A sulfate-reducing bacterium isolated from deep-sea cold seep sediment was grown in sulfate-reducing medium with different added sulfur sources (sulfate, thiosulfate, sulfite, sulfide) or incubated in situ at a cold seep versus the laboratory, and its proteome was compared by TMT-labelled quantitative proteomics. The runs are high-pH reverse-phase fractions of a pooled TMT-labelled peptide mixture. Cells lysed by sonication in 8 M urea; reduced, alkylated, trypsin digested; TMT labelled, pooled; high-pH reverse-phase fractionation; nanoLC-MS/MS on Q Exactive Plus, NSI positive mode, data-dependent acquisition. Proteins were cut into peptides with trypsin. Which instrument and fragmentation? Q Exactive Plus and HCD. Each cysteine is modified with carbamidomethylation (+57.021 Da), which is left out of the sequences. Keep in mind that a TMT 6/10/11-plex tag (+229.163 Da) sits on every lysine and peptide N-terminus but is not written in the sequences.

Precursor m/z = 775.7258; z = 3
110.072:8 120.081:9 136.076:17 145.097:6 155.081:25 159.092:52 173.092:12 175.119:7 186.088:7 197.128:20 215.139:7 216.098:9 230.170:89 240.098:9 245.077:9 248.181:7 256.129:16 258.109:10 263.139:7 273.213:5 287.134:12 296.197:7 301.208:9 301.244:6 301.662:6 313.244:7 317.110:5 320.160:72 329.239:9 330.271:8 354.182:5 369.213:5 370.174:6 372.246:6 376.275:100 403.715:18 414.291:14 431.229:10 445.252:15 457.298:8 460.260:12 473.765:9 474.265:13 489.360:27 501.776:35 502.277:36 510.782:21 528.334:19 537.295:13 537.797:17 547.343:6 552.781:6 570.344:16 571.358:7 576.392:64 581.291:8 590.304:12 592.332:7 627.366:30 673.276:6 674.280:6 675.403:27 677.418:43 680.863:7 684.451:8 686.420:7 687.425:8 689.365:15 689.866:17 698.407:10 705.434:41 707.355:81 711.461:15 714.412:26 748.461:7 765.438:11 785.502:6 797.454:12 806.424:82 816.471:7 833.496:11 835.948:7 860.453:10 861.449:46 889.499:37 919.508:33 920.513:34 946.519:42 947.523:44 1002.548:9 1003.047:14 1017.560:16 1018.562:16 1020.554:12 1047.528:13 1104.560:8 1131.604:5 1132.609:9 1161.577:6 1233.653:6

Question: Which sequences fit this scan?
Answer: AIGGWM[Oxidation]WGGSDEQESIK
Conf.: secure, 99%

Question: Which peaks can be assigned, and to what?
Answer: 159.092 = imm(W); 230.170 = cleaved tag; 273.213 = a1; 301.208 = b1; 317.110 = int. GGSD; 376.275 = y1; 414.291 = b2; 489.360 = y2; 528.334 = b4; 576.392 = y3; 686.420 = a5; 687.425 = y4-H2O; 705.434 = y4; 714.412 = b5; 797.454 = b6-CH4SO; 816.471 = y5-NH3; 833.496 = y5; 861.449 = b6; 1047.528 = b7; 1104.560 = b8; 1161.577 = b9

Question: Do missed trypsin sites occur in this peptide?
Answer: None were missed.

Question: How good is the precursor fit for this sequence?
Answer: Taking 775.7244 as the calculated m/z, the error equals +1.8 ppm.

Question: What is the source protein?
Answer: Aldo/keto reductase (DQK91_07495, A0A6P1ZMS0), residues 22 to 38.